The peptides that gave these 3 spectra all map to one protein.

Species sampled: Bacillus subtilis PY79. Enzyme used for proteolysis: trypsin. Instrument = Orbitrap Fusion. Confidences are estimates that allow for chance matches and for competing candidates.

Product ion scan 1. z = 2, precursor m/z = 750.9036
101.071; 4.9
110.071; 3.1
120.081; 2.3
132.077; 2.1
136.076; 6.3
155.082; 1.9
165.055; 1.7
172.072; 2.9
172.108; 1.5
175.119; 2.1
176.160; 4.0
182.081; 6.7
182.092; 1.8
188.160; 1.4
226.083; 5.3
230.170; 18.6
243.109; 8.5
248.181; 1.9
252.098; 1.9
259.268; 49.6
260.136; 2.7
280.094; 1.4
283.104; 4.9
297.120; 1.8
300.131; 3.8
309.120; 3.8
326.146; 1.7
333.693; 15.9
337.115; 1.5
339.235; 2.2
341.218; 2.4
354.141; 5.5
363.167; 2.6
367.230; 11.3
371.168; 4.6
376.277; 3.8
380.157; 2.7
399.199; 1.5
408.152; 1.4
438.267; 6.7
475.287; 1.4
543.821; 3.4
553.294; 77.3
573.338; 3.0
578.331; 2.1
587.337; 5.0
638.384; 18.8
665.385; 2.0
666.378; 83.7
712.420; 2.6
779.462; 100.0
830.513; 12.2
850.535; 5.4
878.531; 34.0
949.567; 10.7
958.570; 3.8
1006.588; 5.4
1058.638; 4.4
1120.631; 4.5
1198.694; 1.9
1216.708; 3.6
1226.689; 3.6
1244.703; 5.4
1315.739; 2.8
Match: (tmt)-HADIIVAGNQAY
Posterior probability: 99%
Identified fragments: 182.081 -> y1; 367.230 -> b1; 438.267 -> b2; 553.294 -> b3; 666.378 -> b4; 779.462 -> b5; 878.531 -> b6; 949.567 -> b7; 475.287 -> b7^2; 1006.588 -> b8; 1120.631 -> b9; 363.167 -> y3-H2O; 339.235 -> a1; 638.384 -> a4; 850.535 -> a6; 172.072 -> internal GN; 243.109 -> internal NQ; 300.131 -> internal GNQ; 341.218 -> internal IVAG; 371.168 -> internal AGNQ; 101.071 -> imm(Q); 110.071 -> imm(H); 136.076 -> imm(Y); 230.170 -> tag ion

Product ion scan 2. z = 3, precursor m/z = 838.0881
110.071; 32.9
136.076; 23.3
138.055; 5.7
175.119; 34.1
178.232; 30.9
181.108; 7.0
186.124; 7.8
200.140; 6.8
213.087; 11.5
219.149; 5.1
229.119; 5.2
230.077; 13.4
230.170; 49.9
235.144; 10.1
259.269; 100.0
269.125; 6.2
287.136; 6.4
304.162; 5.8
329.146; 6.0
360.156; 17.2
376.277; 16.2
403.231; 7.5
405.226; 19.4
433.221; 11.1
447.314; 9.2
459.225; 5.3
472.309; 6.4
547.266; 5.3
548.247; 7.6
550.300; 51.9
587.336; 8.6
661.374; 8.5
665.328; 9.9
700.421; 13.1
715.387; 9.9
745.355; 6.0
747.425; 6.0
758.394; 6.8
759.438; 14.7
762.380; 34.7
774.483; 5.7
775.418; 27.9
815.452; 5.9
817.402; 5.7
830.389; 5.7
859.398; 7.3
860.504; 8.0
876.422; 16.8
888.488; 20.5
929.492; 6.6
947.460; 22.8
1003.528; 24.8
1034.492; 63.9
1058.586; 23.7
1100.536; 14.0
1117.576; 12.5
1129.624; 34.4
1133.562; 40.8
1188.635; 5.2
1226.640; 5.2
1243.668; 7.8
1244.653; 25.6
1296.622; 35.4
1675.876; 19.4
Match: STDK(tmt)NIDNVYVSANPDFVER
Posterior probability: 99%
Identified fragments: 175.119 -> y1; 304.162 -> y2; 403.231 -> y3; 550.300 -> y4; 665.328 -> y5; 762.380 -> y6; 876.422 -> y7; 947.460 -> y8; 1034.492 -> y9; 1133.562 -> y10; 1296.622 -> y11; 661.374 -> b4; 775.418 -> b5; 1003.528 -> b7; 1117.576 -> b8; 287.136 -> y2-NH3; 745.355 -> y6-NH3; 859.398 -> y7-NH3; 758.394 -> b5-NH3; 1100.536 -> b8-NH3; 747.425 -> a5; 213.087 -> internal PD; 229.119 -> internal ID; 230.077 -> internal DN; 329.146 -> internal DNV; 360.156 -> internal PDF; 459.225 -> internal PDFV; 472.309 -> internal K(tmt)N; 587.336 -> internal DK(tmt)N; 700.421 -> internal DK(tmt)NI; 136.076 -> imm(Y); 230.170 -> tag ion

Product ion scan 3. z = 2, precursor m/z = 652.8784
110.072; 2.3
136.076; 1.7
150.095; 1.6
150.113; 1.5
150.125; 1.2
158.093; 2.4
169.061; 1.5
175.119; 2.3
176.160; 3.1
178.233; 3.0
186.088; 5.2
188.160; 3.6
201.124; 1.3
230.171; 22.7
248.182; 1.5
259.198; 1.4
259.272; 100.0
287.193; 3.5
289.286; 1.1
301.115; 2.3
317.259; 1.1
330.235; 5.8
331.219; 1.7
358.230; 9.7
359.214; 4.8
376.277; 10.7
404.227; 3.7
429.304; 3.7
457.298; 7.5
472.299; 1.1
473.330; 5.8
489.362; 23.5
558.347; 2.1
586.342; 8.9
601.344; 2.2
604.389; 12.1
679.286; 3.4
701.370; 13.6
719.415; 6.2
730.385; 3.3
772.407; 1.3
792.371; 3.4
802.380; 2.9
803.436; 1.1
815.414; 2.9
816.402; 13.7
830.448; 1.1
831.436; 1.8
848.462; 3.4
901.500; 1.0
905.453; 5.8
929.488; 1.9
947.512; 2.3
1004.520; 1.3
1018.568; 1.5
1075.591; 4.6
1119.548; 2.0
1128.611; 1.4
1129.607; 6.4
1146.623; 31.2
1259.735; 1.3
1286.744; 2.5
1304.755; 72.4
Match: (tmt)-GAVEN(deam)N(deam)LK(tmt)
Posterior probability: 99%
Identified fragments: 376.277 -> y1; 489.362 -> y2; 604.389 -> y3; 719.415 -> y4; 848.462 -> y5; 1018.568 -> y7; 287.193 -> b1; 358.230 -> b2; 457.298 -> b3; 586.342 -> b4; 701.370 -> b5; 816.402 -> b6; 929.488 -> b7; 830.448 -> y5-H2O; 831.436 -> y5-NH3; 259.198 -> a1; 330.235 -> a2; 429.304 -> a3; 558.347 -> a4; 1304.755 -> p; 230.171 -> tag ion

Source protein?
Probable spore germination lipoprotein YhcN (yhcN, P54598).

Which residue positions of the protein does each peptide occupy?
HADIIVAGNQAY (99-110), GAVENNLK (121-128), STDKNIDNVYVSANPDFVER (137-156).

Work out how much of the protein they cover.
covered=40; length=189 residues; coverage=21%